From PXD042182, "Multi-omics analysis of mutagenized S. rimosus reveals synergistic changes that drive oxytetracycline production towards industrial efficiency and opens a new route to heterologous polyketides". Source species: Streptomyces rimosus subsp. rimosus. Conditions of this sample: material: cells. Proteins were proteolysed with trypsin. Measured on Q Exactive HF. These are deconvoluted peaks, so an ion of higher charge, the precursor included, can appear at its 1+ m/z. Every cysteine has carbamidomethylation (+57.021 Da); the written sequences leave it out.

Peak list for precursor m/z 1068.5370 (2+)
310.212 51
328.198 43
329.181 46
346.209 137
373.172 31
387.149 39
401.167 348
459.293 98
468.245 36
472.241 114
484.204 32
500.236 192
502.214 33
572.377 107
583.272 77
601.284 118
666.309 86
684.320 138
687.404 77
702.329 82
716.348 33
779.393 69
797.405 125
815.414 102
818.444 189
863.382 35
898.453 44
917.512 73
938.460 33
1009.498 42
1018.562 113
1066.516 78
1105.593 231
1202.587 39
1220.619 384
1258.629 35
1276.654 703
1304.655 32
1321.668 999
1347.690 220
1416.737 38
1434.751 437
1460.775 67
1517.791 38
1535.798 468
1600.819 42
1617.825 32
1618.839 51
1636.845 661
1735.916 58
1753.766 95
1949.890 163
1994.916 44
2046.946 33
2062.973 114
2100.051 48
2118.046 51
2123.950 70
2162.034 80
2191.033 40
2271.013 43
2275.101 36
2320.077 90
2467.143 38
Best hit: DLGDVTTLTDSTVMDLIQAK (0.99)
Modified residues: none
Theoretical neutral mass: 2135.0668 Da
Intensity explained: 68%
Backbone bonds with an ion: 14 of 19
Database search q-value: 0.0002
From protein: Acetyl-coenzyme A synthetase (acsA2, A0ABY3Z215)
Residues the ladder does not order: D1-D4, Q18-K20
Ion assignments: 346.209 y_3 +QAK, 459.293 y_4 +I, 572.377 y_5 +L, 687.404 y_6 +D, 818.444 y_7 +M, 917.512 y_8 +V, 1018.562 y_9 +T, 1105.593 y_10 +S, 1220.619 y_11 +D, 1321.668 y_12 +T, 1434.751 y_13 +L, 1535.798 y_14 +T, 1636.845 y_15 +T, 1735.916 y_16 +V, 401.167 b_4, 500.236 b_5 +V, 601.284 b_6 +T, 702.329 b_7 +T, 815.414 b_8 +L, 328.198 y_3-18, 329.181 y_3-17, 1416.737 y_13-18, 1517.791 y_14-18, 1618.839 y_15-18, 583.272 b_6-18, 684.320 b_7-18, 797.405 b_8-18, 898.453 b_9-18, 373.172 a_4, 472.241 a_5